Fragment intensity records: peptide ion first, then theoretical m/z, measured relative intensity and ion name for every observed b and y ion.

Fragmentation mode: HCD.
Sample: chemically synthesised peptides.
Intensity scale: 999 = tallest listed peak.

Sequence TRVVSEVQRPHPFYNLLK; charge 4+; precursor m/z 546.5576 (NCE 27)
645.357 (999) "b11 2+"
447.758 (683) "y7 2+"
604.316 (368) "b15 3+"
642.011 (210) "b16 3+"
147.113 (105) "y1"
642.691 (105) "y16 3+"
650.387 (105) "y5"
672.367 (53) "b6"
905.971 (53) "b15 2+"

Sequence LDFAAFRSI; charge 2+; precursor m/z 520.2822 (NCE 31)
593.341 (999) "y5"
664.378 (759) "y6"
811.446 (659) "y7"
229.118 (460) "b2"
522.303 (370) "y4"
926.473 (360) "y8"
376.187 (190) "b3"
406.227 (100) "y7 2+"
375.235 (70) "y3"
132.102 (50) "y1"
447.224 (40) "b4"
219.134 (20) "y2"
518.261 (20) "b5"
821.430 (20) "b7"
908.462 (10) "b8"

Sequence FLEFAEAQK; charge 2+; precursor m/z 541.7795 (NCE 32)
822.399 (999) "y7"
693.357 (470) "y6"
261.160 (360) "b2"
546.288 (270) "y5"
346.208 (260) "y3"
935.483 (230) "y8"
475.251 (200) "y4"
147.113 (170) "y1"
275.171 (130) "y2"
390.202 (80) "b3"

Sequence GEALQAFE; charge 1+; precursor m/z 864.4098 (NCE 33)
258.108 (999) "b3"
187.071 (330) "b2"
371.193 (190) "b4"
295.129 (170) "y2"
570.288 (90) "b6"
148.060 (70) "y1"
494.225 (70) "y4"
499.251 (50) "b5"
366.166 (40) "y3"
717.357 (30) "b7"

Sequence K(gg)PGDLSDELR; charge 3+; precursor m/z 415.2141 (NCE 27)
532.273 (999) "y4"
512.246 (749) "b4"
619.305 (749) "y5"
625.330 (599) "b5"
417.246 (509) "y3"
288.203 (410) "y2"
175.119 (140) "y1"
310.156 (90) "y5 2+"
340.198 (70) "b2"
256.627 (60) "b4 2+"
397.219 (50) "b3"
712.362 (50) "b6"
266.640 (40) "y4 2+"
356.685 (40) "b6 2+"
904.437 (40) "y8"
501.249 (30) "y9 2+"
732.389 (30) "y6"
827.389 (30) "b7"
313.169 (20) "b5 2+"
847.416 (10) "y7"

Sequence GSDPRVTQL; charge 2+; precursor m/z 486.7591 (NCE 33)
713.430 (999) "y6"
132.102 (320) "y1"
841.416 (280) "b8"
145.061 (250) "b2"
513.242 (100) "b5"
612.310 (100) "b6"
828.457 (70) "y7"
260.088 (60) "b3"
260.160 (50) "y2"
616.378 (30) "y5"
357.182 (20) "b7 2+"
357.219 (20) "y6 2+"
361.208 (20) "y3"
421.212 (10) "b8 2+"

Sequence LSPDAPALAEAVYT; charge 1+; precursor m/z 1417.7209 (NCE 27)
1135.599 (999) "b12"
1036.531 (739) "b11"
836.451 (639) "b9"
765.414 (599) "b8"
965.494 (420) "b10"
1217.605 (390) "y12"
934.488 (330) "y9"
1298.663 (330) "b13"
484.240 (70) "b5"
1005.525 (60) "y10"
581.293 (40) "b6"
766.398 (40) "y7"
653.314 (10) "y6"
1304.637 (10) "y13"

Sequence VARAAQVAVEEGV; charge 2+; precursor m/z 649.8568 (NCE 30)
866.521 (999) "b9"
767.452 (882) "b8"
995.563 (688) "b10"
384.230 (623) "b8 2+"
696.415 (415) "b7"
175.108 (376) "y2"
348.711 (234) "b7 2+"
433.764 (234) "b9 2+"
118.086 (221) "y1"
597.347 (208) "b6"
1124.606 (195) "b11"
171.113 (156) "b2"
304.150 (156) "y3"
498.285 (156) "b10 2+"
433.193 (130) "y4"
299.177 (104) "b6 2+"
1181.627 (104) "b12"
398.251 (65) "b4"

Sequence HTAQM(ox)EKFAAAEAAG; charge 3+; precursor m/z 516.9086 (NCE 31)
666.306 (999) "b12 2+"
601.785 (529) "b11 2+"
147.076 (470) "y2"
701.825 (390) "b13 2+"
566.266 (360) "b10 2+"
530.748 (170) "b9 2+"
714.288 (160) "b6"
239.114 (130) "b2"
438.210 (90) "b4"
585.245 (90) "b5"
218.114 (70) "y3"
842.383 (60) "b7"
1060.488 (50) "b9"
989.451 (40) "b8"
495.229 (30) "b8 2+"
310.151 (20) "b3"